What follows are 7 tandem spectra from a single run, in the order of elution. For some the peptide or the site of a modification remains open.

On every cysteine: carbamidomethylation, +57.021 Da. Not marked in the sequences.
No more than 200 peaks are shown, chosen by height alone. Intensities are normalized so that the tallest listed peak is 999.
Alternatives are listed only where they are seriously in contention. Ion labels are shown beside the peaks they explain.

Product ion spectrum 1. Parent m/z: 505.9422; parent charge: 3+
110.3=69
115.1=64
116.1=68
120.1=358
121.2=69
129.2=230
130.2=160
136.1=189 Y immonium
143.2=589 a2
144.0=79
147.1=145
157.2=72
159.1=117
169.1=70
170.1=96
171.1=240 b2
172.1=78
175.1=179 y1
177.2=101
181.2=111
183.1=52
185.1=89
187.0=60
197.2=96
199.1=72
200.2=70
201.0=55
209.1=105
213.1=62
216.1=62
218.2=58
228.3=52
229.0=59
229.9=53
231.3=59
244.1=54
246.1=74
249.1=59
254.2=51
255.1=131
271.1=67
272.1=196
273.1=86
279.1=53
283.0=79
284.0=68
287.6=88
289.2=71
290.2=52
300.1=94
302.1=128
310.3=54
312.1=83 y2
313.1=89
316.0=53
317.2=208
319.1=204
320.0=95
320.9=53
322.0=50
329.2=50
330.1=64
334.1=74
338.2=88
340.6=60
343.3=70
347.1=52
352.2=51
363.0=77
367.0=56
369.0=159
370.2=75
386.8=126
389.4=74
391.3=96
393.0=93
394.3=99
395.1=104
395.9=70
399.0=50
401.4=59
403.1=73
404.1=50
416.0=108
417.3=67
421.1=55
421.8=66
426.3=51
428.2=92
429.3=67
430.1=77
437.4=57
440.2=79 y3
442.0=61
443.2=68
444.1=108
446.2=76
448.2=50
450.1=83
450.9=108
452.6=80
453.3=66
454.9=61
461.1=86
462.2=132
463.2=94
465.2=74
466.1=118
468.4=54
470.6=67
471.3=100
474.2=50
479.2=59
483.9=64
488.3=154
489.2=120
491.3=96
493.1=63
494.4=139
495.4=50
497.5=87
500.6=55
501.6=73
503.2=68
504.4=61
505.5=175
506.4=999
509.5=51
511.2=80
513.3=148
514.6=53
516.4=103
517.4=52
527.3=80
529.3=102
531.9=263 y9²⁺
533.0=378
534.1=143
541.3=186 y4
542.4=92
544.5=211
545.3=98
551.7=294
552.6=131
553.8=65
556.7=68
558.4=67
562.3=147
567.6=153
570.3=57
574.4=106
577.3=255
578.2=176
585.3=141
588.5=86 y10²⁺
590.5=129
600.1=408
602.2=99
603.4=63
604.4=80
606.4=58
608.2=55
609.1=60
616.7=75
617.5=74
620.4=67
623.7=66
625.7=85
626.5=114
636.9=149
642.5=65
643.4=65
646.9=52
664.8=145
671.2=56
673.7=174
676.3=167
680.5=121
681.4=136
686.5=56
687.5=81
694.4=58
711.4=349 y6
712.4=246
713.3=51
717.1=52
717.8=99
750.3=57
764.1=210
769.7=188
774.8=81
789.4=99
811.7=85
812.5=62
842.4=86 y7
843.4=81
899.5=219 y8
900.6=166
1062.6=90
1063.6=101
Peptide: AVIGIYGMGLTQHR, probability 0.98

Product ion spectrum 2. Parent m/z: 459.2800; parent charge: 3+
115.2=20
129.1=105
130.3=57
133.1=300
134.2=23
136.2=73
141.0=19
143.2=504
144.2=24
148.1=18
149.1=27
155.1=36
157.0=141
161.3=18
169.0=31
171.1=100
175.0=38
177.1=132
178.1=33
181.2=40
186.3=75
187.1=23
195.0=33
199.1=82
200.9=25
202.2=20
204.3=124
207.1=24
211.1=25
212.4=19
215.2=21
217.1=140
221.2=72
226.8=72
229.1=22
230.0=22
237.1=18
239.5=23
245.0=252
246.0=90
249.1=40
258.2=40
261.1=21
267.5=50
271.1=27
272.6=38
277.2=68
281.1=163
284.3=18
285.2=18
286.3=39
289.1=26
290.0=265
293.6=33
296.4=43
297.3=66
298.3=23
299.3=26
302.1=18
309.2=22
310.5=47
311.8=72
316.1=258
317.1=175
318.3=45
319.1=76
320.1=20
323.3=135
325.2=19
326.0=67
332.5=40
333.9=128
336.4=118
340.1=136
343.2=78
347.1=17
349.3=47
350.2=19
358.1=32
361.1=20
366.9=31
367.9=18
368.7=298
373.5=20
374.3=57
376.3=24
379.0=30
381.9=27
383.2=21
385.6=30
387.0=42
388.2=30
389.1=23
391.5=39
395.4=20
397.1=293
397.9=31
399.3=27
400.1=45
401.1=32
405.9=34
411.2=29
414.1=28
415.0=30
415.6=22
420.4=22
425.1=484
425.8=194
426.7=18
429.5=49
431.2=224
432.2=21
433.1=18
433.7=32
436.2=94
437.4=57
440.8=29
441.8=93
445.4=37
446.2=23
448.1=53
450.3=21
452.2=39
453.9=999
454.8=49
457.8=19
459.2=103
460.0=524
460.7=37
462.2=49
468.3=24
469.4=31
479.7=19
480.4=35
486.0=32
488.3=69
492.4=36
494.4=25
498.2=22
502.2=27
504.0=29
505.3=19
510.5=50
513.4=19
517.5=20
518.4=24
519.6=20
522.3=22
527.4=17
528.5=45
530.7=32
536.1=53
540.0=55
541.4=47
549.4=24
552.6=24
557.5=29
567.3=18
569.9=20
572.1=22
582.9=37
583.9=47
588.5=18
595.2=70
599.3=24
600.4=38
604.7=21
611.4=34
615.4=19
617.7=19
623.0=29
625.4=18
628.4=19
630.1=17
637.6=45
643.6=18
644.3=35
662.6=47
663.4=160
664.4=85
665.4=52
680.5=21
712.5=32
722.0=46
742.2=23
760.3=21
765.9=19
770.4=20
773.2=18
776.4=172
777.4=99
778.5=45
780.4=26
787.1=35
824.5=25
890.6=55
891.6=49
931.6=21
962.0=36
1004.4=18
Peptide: unassigned

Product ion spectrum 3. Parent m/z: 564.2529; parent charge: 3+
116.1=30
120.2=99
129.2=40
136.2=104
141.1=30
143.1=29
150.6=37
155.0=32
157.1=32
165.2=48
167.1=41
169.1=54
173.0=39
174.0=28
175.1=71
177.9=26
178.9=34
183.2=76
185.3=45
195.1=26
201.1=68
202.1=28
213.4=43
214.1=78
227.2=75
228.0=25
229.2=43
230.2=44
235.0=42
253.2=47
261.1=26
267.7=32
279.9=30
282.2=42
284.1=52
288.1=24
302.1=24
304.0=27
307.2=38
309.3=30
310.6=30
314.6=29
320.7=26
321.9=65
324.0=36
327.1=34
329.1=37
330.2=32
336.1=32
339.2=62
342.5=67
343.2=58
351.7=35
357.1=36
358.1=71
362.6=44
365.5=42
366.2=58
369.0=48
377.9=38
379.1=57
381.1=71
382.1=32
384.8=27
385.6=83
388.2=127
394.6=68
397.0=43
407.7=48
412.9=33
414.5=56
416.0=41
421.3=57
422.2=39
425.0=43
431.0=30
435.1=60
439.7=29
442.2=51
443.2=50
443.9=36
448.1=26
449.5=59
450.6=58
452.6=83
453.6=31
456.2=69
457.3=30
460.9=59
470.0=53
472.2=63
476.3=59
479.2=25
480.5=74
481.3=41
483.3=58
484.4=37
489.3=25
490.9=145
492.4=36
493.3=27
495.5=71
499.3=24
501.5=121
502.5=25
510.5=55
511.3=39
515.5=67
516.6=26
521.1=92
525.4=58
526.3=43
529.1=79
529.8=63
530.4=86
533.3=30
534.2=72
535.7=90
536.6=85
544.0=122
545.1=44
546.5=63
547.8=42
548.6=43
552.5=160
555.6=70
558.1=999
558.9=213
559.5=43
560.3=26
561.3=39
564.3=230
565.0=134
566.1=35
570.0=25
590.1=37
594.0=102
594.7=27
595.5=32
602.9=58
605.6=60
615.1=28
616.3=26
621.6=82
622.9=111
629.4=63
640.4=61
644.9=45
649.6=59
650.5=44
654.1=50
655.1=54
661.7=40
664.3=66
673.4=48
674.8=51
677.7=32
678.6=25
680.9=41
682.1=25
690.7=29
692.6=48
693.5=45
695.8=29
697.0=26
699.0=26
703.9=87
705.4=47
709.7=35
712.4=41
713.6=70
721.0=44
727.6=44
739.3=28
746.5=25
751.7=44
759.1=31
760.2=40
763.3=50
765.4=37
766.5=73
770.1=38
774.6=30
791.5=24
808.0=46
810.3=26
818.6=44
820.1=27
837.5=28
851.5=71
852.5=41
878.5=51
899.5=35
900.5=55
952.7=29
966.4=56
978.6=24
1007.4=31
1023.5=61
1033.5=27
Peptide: no reliable match

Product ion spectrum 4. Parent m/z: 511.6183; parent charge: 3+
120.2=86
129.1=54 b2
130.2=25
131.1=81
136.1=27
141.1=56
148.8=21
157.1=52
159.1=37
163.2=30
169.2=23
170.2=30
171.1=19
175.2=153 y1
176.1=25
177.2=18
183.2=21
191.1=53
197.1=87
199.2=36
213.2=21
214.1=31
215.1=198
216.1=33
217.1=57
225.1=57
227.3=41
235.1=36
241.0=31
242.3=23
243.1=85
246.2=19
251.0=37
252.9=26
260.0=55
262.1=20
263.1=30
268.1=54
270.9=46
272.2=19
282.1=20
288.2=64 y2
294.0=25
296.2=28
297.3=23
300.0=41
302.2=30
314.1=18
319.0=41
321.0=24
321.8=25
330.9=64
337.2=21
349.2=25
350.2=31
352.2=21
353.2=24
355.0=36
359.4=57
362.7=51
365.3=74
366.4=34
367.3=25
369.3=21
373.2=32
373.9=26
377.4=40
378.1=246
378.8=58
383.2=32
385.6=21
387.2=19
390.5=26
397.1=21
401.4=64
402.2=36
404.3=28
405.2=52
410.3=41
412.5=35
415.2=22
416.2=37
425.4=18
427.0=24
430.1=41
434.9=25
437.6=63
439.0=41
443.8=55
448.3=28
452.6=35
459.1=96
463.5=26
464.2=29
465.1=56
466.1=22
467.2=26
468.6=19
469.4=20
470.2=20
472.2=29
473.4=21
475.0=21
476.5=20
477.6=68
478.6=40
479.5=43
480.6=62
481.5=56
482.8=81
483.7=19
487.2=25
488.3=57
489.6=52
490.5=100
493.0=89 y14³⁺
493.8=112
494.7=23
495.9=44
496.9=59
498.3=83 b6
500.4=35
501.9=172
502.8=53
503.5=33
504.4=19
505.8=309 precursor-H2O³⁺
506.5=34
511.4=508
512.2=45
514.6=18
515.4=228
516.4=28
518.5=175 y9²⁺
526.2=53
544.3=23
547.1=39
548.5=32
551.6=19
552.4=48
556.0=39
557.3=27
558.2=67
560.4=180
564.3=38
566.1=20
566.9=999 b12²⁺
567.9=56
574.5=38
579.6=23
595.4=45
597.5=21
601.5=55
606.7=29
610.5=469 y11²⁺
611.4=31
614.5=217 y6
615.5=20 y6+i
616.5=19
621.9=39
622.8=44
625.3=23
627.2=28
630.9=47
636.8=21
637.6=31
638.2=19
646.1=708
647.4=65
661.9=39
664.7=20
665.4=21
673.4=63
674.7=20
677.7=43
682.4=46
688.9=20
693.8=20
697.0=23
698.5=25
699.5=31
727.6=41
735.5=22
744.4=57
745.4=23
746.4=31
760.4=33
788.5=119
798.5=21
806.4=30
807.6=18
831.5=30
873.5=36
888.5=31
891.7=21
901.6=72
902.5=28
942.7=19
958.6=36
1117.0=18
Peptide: GAGQPSQRHAAALLR, probability 0.45

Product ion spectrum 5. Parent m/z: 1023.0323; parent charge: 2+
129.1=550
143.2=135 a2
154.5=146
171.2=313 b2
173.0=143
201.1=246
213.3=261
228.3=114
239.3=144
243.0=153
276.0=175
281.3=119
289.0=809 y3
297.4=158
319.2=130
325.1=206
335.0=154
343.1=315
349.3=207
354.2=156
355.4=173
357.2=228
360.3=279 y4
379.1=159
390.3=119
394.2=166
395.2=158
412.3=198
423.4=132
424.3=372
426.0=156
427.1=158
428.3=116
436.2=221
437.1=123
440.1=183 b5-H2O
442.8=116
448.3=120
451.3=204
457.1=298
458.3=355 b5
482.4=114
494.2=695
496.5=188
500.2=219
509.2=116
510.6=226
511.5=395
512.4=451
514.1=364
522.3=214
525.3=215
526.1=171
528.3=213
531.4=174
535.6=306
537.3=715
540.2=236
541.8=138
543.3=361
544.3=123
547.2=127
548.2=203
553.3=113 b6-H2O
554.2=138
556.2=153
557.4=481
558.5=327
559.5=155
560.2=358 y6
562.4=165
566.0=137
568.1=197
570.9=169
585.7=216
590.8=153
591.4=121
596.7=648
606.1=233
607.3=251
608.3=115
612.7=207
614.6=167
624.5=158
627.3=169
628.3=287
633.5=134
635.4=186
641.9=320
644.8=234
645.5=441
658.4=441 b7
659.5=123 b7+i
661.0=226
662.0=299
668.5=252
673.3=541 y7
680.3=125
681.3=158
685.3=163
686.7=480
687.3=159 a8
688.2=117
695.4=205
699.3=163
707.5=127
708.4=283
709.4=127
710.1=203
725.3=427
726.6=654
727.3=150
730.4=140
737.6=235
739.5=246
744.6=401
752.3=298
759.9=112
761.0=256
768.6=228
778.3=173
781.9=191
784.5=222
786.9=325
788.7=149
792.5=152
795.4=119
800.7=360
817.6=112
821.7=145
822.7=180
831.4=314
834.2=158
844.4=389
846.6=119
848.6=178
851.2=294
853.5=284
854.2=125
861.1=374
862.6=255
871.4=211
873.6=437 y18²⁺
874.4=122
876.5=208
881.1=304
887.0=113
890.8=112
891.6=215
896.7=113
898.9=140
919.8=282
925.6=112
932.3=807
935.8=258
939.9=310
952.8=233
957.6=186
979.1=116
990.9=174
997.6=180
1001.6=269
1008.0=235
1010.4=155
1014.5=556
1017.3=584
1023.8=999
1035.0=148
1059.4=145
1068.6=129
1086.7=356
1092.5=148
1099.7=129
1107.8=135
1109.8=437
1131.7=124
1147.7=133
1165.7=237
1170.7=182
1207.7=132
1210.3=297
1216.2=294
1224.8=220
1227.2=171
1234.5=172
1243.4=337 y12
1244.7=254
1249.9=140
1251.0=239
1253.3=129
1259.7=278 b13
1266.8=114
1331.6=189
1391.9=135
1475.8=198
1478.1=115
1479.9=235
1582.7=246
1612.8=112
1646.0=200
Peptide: GLETGLSGSINTEIIEAAGGR, probability 0.80

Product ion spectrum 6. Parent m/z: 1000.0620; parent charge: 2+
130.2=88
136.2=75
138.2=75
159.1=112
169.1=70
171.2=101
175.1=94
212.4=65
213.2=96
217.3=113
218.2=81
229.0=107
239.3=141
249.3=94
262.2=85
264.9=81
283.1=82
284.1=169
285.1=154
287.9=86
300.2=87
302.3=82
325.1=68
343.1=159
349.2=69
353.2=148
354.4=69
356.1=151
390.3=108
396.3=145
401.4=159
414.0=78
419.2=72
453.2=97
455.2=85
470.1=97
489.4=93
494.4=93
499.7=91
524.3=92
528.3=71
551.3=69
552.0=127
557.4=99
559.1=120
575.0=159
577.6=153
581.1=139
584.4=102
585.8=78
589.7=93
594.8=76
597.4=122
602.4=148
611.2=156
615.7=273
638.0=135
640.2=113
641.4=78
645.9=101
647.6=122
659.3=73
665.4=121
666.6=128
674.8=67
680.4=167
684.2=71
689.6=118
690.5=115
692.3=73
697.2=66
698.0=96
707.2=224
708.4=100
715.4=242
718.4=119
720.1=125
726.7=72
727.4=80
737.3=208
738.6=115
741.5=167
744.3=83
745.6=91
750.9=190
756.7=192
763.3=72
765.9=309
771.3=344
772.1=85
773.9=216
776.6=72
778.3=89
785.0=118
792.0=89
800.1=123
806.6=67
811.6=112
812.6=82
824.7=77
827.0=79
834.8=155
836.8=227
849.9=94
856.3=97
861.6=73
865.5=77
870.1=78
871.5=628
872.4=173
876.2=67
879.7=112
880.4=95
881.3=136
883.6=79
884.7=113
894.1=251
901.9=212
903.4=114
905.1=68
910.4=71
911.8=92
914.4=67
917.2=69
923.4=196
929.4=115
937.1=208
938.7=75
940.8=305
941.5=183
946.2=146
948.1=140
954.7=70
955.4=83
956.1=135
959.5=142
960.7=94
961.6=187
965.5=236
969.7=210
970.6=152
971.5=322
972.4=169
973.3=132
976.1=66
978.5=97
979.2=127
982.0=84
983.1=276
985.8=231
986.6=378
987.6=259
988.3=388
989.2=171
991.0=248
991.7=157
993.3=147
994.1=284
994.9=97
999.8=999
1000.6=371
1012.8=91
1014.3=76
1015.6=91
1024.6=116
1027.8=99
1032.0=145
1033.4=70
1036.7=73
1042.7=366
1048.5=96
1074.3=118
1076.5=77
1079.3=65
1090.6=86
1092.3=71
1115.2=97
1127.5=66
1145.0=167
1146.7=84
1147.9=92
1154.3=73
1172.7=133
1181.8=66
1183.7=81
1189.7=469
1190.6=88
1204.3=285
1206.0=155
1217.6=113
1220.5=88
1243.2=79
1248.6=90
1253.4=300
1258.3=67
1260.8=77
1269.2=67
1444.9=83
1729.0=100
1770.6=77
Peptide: not identified

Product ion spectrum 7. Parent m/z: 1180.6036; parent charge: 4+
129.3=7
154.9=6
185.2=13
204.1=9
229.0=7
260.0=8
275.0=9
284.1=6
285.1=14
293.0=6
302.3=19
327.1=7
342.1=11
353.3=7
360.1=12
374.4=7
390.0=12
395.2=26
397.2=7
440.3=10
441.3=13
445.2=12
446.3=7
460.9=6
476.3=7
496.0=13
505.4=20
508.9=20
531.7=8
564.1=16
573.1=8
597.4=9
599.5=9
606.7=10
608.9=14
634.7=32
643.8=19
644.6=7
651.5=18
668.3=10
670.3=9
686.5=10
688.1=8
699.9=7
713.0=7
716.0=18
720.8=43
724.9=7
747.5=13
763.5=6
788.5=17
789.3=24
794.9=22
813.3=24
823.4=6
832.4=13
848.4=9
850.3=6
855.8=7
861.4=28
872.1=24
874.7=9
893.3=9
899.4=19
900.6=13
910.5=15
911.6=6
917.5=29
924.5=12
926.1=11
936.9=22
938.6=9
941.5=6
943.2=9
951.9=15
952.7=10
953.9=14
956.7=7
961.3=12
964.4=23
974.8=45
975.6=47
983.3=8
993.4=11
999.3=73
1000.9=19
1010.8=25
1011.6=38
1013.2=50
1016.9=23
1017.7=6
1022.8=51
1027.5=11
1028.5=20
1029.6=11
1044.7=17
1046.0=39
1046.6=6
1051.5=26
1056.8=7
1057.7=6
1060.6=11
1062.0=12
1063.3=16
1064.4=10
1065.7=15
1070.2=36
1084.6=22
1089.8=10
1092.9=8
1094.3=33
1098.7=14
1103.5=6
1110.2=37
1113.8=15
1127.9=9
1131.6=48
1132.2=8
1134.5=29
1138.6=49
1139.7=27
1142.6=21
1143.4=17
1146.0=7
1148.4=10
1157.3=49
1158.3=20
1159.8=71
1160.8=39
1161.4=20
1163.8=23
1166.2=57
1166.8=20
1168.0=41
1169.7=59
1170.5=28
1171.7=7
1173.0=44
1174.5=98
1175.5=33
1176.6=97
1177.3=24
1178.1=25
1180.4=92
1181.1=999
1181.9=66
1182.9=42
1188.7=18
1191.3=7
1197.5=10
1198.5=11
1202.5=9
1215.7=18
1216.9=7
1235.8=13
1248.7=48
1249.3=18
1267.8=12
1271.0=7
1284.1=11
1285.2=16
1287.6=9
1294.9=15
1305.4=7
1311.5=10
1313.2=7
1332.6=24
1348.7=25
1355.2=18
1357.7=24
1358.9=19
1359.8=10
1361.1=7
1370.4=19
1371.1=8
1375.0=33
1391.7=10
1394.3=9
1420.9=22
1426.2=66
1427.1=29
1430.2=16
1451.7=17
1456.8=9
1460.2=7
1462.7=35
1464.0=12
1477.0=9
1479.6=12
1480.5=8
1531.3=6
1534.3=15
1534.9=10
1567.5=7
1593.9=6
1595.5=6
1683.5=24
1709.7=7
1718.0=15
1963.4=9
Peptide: unknown

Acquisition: The specimen is from Methylorubrum extorquens PA1. Sample details: strain: PA1; material: bacterial cells; setting: in planta (Arabidopsis thaliana phyllosphere). Digested with trypsin. For these measurements the instrument was Orbitrap Fusion and fragmentation was done by HCD. Expect fragment mass errors of up to 0.5 m/z.